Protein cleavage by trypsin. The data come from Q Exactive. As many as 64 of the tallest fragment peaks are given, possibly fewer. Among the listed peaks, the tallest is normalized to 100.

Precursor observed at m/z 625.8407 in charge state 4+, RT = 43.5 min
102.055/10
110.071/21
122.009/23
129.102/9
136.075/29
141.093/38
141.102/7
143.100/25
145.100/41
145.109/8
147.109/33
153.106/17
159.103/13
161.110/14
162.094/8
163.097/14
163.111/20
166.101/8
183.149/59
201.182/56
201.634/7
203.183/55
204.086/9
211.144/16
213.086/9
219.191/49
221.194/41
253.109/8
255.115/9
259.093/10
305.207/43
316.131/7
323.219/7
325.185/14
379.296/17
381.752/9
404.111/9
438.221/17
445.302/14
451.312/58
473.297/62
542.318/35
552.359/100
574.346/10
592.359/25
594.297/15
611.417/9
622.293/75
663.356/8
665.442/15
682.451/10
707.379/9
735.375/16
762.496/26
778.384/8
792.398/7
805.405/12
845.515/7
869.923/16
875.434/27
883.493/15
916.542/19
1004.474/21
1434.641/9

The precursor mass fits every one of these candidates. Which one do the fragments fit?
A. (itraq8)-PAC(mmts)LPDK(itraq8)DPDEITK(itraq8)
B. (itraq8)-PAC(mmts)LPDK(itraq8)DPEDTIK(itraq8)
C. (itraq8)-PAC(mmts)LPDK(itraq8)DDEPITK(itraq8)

Select C ((itraq8)-PAC(mmts)LPDK(itraq8)DDEPITK(itraq8)). Counting the matched b and y ions gives 7 for A, 6 for B and 11 for C.

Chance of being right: 0.99
Peaks accounted for:
* 102.055 = imm. E
* 305.207 = cleaved tag
* 381.752 = y4^2
* 445.302 = a2
* 451.312 = y1
* 473.297 = b2
* 552.359 = y2
* 594.297 = a3
* 622.293 = b3
* 663.356 = int. DK(itraq8)D
* 665.442 = y3
* 707.379 = a4
* 735.375 = b4
* 762.496 = y4
* 778.384 = int. DK(itraq8)DD
* 792.398 = int. K(itraq8)DDE
* 805.405 = b9^2
* 869.923 = b10^2
* 875.434 = int. PDK(itraq8)DD
* 883.493 = y10^2
* 1004.474 = int. PDK(itraq8)DDE